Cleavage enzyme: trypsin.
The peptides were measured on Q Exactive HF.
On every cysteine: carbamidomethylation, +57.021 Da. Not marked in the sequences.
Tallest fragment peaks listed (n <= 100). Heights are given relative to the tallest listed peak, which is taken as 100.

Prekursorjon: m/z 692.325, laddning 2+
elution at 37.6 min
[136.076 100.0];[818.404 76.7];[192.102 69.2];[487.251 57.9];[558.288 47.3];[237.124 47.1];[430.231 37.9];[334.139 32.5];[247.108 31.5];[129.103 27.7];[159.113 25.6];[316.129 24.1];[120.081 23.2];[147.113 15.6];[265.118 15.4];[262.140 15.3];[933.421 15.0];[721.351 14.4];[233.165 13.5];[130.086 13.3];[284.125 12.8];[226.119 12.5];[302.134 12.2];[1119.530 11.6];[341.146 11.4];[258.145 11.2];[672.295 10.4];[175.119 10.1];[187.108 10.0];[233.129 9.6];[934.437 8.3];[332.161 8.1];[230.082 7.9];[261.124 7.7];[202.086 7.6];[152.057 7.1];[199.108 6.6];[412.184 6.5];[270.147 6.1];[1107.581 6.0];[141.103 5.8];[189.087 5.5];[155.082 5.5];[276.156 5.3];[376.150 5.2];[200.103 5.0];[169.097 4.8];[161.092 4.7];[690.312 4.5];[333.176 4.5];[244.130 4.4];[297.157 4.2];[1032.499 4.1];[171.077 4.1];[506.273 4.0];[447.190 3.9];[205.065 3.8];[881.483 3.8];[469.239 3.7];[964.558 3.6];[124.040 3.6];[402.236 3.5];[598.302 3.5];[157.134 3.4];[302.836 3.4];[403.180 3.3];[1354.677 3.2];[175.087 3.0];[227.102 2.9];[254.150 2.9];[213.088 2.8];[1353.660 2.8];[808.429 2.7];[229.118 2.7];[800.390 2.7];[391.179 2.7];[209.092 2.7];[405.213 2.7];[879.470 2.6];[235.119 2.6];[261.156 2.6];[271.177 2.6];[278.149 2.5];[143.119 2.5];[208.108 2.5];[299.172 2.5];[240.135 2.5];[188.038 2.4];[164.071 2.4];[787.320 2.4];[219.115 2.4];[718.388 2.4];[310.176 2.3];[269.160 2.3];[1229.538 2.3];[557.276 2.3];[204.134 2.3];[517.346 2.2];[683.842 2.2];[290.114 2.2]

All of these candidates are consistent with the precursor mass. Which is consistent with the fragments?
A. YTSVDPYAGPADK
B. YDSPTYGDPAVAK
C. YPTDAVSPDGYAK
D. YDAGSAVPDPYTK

A, i.e. YTSVDPYAGPADK. Tally of matched b and y ions: 11 for A, 1 for B, 2 for C and 1 for D.

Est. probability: 99%
Annotation:
y1	147.113
y2	262.140
y3	333.176
y4	430.231
y5	487.251
y6	558.288
y7	721.351
y8	818.404
y10	1032.499
y11	1119.530
b2	265.118
y1-H2O	129.103
y1-NH3	130.086
y2-H2O	244.130
y5-H2O	469.239
y8-H2O	800.390
b2-H2O	247.108
b3-H2O	334.139
a2	237.124
int. PA-CO	141.103
int. GP	155.082
int. SV-CO	159.113
int. TS-CO	161.092
int. PA	169.097
int. TS-H2O	171.077
int. SV	187.108
int. TS	189.087
int. DP	213.088
int. AGP	226.119
int. PY-CO	233.129
int. PY	261.124
int. PAD	284.125
int. AGPA	297.157
int. SVD	302.134
int. PYA	332.161
int. GPAD	341.146
int. DPY	376.150
int. TSVD	403.180
int. DPYA	447.190
int. PYAGPA	557.276
Imm-Y	136.076